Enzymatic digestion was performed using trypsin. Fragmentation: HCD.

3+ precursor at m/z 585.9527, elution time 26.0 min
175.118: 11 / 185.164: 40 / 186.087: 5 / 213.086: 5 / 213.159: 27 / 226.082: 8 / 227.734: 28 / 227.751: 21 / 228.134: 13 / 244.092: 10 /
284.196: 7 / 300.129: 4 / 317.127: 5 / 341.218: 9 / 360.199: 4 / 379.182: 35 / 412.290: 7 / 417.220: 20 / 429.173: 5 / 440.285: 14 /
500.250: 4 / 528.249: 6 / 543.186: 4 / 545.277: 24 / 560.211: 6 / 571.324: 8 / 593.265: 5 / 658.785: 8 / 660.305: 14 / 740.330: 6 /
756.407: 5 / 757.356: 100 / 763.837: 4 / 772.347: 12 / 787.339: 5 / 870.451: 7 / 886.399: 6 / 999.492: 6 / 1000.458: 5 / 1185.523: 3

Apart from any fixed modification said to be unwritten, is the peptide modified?
Negative.

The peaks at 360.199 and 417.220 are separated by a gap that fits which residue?
Peak-to-peak difference 57.021; matches glycine (G), residue mass 57.021.

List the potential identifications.
LVAGVMGQNEPDQGGQR - 99%

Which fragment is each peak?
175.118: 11 y1 / 185.164: 40 a2 / 186.087: 5 int GQ / 213.086: 5 int PD / 213.159: 27 b2 / 226.082: 8 int NE-H2O / 227.734: 28 n/a / 227.751: 21 n/a / 228.134: 13 int VAG / 244.092: 10 int NE /
284.196: 7 b3 / 300.129: 4 int GQN / 317.127: 5 int MGQ / 341.218: 9 b4 / 360.199: 4 y3 / 379.182: 35 y7++ / 412.290: 7 a5 / 417.220: 20 y4 / 429.173: 5 int GQNE / 440.285: 14 b5 /
500.250: 4 n/a / 528.249: 6 y5-NH3 / 543.186: 4 n/a / 545.277: 24 y5 / 560.211: 6 n/a / 571.324: 8 b6 / 593.265: 5 y11++ / 658.785: 8 y12++ / 660.305: 14 y6 / 740.330: 6 y7-NH3 /
756.407: 5 b8 / 757.356: 100 y7 / 763.837: 4 y15-NH3++ / 772.347: 12 y15++ / 787.339: 5 n/a / 870.451: 7 b9 / 886.399: 6 y8 / 999.492: 6 b10 / 1000.458: 5 n/a / 1185.523: 3 y11